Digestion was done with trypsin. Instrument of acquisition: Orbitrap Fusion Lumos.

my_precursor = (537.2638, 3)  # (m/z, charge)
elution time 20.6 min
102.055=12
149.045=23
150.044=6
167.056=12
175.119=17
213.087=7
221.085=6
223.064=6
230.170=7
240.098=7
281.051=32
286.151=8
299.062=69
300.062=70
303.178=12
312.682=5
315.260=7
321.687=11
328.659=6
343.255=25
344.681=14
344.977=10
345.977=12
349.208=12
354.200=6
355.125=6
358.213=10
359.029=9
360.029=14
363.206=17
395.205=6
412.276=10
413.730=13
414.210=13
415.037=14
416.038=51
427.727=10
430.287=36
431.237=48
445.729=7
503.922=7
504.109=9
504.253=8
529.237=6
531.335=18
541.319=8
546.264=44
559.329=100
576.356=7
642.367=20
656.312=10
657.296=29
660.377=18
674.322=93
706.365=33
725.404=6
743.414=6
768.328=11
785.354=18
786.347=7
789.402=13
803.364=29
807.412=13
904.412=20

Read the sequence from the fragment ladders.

The neutral mass of the precursor (m/z 537.2638, 3+) is 1608.770 Da.

y series, read from the C-terminus, beginning at water plus a proton (19.018):
y1 175.119: +156.101 = R
y2 303.178: +128.059 = Q
y3 431.237: +128.059 = Q
y4 546.264: +115.027 = D
y5 674.322: +128.058 = Q
y6 803.364: +129.042 = E
y7 904.412: +101.048 = T
Intact peptide (MH+) less the final y ion: 705.36 = residues left unassigned

b series read N-terminus first; origin at a proton (1.007):
b1 343.255: +342.248 = L/I with the terminal +229.16
b2 430.287: +87.032 = S
b3 559.329: +129.042 = E
b4 706.365: +147.036 = M(+15.99)
b5 807.412: +101.047 = T

(+229.16)-LSEM(+15.99)TEQDQQR, calculated mass 1608.762 Da, is the peptide that was matched. The masses do not tell L from I, so that choice is not read from the ladders.

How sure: 99%
Assigned peaks:
| m/z | ion |
|---|---|
| 102.055 | imm(E) |
| 175.119 | y1 |
| 230.170 | tag ion |
| 286.151 | y2-NH3 |
| 303.178 | y2 |
| 315.260 | a1 |
| 328.659 | y5-H2O²⁺ |
| 343.255 | b1 |
| 412.276 | b2-H2O |
| 414.210 | y3-NH3 |
| 430.287 | b2 |
| 431.237 | y3 |
| 529.237 | y4-NH3 |
| 531.335 | a3 |
| 541.319 | b3-H2O |
| 546.264 | y4 |
| 559.329 | b3 |
| 642.367 | b4-CH4SO |
| 656.312 | y5-H2O |
| 657.296 | y5-NH3 |
| 674.322 | y5 |
| 706.365 | b4 |
| 743.414 | b5-CH4SO |
| 785.354 | y6-H2O |
| 789.402 | b5-H2O |
| 803.364 | y6 |
| 807.412 | b5 |
| 904.412 | y7 |